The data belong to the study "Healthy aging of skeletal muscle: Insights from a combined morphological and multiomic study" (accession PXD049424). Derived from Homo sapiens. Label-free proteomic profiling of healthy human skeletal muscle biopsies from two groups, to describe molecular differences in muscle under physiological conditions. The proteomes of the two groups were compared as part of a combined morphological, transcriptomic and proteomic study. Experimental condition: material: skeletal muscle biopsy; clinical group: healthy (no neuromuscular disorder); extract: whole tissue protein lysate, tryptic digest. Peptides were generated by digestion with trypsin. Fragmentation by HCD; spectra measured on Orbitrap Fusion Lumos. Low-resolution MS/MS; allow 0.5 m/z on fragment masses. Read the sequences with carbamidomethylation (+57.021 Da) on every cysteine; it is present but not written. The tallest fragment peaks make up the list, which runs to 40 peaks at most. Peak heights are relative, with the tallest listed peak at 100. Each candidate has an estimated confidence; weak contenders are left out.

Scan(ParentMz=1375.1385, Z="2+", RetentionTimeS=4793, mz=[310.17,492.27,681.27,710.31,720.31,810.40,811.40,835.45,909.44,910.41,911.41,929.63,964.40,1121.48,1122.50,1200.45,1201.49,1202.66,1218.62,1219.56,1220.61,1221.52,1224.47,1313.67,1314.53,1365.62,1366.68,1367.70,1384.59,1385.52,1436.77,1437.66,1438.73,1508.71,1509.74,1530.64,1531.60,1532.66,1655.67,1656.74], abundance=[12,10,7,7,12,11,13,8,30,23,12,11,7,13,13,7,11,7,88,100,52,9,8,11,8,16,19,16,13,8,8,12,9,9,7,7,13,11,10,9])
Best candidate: FSKEEVDQ(+0.98)MFAAFPPDVTGNLDYK, probability 0.70; or FSKEEVDQMFAAFPPDVTGN(+0.98)LDYK, probability 0.10
Organism: Homo sapiens
Peak assignments under the best match:
310.17,y2
492.27,b4
720.31,b6
810.40,y7
835.45,b7
909.44,y8
964.40,b8
1121.48,y10
1200.45,y11-H2O
1201.49,y11-NH3
1202.66,y11-NH3 13C
1218.62,y11
1224.47,b10-H2O
1313.67,b11
1314.53,b11 13C
1365.62,y12
1384.59,b12
1385.52,b12 13C
1436.77,y13
1531.60,b13
1532.66,b13 13C